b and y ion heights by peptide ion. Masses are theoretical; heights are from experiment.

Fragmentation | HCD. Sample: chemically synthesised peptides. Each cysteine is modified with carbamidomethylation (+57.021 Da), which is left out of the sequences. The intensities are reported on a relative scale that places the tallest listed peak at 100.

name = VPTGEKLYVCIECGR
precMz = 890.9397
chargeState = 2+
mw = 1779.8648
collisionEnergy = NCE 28
No., ProductMz, Height, assignment
1, 175.119, 5, y(1)
2, 197.128, 6, b(2)
3, 298.176, 6, b(3)
4, 392.171, 7, y(3)
5, 484.240, 15, b(5)
6, 521.214, 9, y(4)
7, 612.335, 20, b(6)
8, 649.323, 11, y(10)^2+
9, 725.419, 20, b(7)
10, 742.355, 12, y(12)^2+
11, 792.879, 13, y(13)^2+
12, 794.328, 26, y(6)
13, 841.405, 100, y(14)^2+
14, 888.483, 19, b(8)
15, 893.397, 29, y(7)
16, 987.551, 10, b(9)
17, 1056.460, 52, y(8)
18, 1169.544, 42, y(9)
19, 1297.639, 17, y(10)
20, 1426.682, 6, y(11)
21, 1584.751, 16, y(13)

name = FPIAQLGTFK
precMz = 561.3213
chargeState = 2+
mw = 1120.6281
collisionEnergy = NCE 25
No., ProductMz, Height, assignment
1, 147.113, 3, y(1)
2, 245.128, 20, b(2)
3, 294.181, 2, y(2)
4, 358.213, 7, b(3)
5, 395.229, 1, y(3)
6, 429.250, 4, b(4)
7, 439.261, 4, y(8)^2+
8, 452.250, 5, y(4)
9, 487.787, 100, y(9)^2+
10, 557.308, 2, b(5)
11, 565.334, 5, y(5)
12, 670.392, 2, b(6)
13, 693.393, 9, y(6)
14, 764.430, 36, y(7)
15, 828.461, 1, b(8)
16, 877.514, 36, y(8)
17, 974.567, 8, y(9)

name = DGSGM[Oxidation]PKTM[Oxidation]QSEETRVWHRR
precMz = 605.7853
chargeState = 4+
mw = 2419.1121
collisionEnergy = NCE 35
No., ProductMz, Height, assignment
1, 173.056, 43, b(2)
2, 175.119, 87, y(1)
3, 234.643, 2, y(3)^2+
4, 260.088, 12, b(3)
5, 317.109, 12, b(4)
6, 331.220, 1, y(2)
7, 337.530, 8, y(7)^3+
8, 380.544, 4, y(8)^3+
9, 423.558, 2, y(9)^3+
10, 452.569, 5, y(10)^3+
11, 464.145, 8, b(5)
12, 468.279, 2, y(3)
13, 495.255, 4, y(11)^3+
14, 505.791, 22, y(7)^2+
15, 544.267, 3, y(12)^3+
16, 570.313, 15, y(8)^2+
17, 577.950, 5, y(13)^3+
18, 620.648, 14, y(14)^3+
19, 634.834, 18, y(9)^2+
20, 652.999, 100, y(15)^3+
21, 678.350, 42, y(10)^2+
22, 702.011, 9, y(16)^3+
23, 721.018, 12, y(17)^3+
24, 742.379, 19, y(11)^2+
25, 750.029, 8, y(18)^3+
26, 769.036, 3, y(19)^3+
27, 815.897, 4, y(12)^2+
28, 866.421, 13, y(13)^2+
29, 930.468, 5, y(14)^2+
30, 978.995, 4, y(15)^2+

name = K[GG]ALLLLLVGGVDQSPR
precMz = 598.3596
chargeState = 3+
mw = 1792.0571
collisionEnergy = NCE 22
No., ProductMz, Height, assignment
1, 272.172, 5, y(2)
2, 351.182, 2, y(6)^2+
3, 359.204, 7, y(3)
4, 379.693, 3, y(7)^2+
5, 383.763, 7, b(6)^2+
6, 408.204, 12, y(8)^2+
7, 440.305, 37, b(7)^2+
8, 457.738, 27, y(9)^2+
9, 487.262, 6, y(4)
10, 489.839, 24, b(8)^2+
11, 514.280, 7, y(10)^2+
12, 518.350, 12, b(9)^2+
13, 540.350, 2, b(4)
14, 546.861, 8, b(10)^2+
15, 596.395, 4, b(11)^2+
16, 602.289, 27, y(5)
17, 653.434, 10, b(5)
18, 653.908, 1, b(12)^2+
19, 701.358, 9, y(6)
20, 717.938, 1, b(13)^2+
21, 758.379, 35, y(7)
22, 761.454, 2, b(14)^2+
23, 766.519, 49, b(6)
24, 815.401, 100, y(8)
25, 879.603, 64, b(7)
26, 914.469, 21, y(9)
27, 978.671, 10, b(8)
28, 1027.553, 2, y(10)
29, 1035.693, 2, b(9)
30, 1092.714, 6, b(10)